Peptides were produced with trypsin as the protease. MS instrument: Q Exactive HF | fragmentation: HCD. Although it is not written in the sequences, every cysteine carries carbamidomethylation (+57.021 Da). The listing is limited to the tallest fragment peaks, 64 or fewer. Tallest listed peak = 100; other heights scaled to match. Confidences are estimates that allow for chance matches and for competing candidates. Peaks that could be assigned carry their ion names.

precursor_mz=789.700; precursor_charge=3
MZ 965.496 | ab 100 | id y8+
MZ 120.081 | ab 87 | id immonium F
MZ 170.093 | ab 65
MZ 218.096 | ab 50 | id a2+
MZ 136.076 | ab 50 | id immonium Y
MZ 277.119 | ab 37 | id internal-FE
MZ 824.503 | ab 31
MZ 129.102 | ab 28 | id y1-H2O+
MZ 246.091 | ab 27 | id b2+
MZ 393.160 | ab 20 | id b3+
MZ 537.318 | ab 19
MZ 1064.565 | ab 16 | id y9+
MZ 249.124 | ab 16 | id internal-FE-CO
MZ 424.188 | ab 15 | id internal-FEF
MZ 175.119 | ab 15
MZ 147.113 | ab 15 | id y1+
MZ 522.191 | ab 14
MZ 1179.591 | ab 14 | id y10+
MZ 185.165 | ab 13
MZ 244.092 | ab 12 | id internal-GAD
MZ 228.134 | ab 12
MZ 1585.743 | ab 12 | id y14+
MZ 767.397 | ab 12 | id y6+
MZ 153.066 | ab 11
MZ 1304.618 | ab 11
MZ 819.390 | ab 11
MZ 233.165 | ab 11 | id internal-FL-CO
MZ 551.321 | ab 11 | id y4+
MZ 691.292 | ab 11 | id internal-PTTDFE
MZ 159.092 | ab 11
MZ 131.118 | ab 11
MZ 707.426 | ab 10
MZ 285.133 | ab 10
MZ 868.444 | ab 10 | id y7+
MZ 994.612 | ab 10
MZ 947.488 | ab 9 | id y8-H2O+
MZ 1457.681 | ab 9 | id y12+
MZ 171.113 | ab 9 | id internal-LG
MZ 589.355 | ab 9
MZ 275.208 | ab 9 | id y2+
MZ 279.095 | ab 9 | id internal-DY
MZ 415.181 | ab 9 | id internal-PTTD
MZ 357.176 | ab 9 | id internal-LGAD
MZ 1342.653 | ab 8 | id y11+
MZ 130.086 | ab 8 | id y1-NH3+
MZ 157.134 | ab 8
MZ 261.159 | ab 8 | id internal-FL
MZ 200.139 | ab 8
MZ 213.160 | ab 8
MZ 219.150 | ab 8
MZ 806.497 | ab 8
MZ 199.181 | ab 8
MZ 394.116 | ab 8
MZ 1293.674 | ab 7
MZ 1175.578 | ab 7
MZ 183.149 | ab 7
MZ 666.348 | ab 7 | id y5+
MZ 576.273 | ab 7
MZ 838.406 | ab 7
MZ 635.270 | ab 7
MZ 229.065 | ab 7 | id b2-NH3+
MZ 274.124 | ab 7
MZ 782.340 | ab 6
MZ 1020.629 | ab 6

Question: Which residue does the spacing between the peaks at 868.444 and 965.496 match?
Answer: The match is proline (P): gap 97.052, residue mass 97.053.

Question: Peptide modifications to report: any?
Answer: Yes (deamidation on N11).

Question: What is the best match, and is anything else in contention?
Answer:
* NMFEFLGADYN[Deamidated]VPTTDFEKK (99%)

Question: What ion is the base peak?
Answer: That peak, m/z 965.496, is y8+: the last 8 residues (PTTDFEKK), charge 1+.

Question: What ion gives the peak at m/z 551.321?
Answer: The peak at m/z 551.321 belongs to y4+, i.e. the last 4 residues (FEKK), charge 1+.

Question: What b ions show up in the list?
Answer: b2 and b3.

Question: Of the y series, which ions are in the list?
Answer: y1, y2, y4, y5, y6, y7, y8, y9, y10, y11, y12 and y14.